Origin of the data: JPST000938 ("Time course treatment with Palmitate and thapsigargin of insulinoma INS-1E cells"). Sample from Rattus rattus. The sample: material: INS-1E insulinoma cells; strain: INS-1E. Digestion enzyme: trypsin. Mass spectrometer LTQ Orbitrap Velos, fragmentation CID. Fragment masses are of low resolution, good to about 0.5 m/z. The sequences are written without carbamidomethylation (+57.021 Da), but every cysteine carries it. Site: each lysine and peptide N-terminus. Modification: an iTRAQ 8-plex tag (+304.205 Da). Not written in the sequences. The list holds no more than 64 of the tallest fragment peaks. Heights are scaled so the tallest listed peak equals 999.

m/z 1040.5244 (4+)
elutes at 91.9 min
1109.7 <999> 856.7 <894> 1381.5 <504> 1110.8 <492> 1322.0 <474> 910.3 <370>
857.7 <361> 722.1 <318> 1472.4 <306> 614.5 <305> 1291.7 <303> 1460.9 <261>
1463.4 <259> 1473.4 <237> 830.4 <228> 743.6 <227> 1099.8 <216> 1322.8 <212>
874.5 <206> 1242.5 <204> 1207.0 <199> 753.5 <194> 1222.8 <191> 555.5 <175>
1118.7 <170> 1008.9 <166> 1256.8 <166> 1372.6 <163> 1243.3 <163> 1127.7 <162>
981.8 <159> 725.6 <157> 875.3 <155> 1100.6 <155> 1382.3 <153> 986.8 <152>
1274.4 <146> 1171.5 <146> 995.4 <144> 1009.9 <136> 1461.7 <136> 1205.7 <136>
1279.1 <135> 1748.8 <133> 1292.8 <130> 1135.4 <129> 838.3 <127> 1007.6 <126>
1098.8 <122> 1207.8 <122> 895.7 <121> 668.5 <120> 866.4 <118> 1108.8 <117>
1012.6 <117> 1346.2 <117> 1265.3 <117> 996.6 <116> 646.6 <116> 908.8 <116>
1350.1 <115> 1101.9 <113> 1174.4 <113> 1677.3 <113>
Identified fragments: no assignments
Assignment: unknown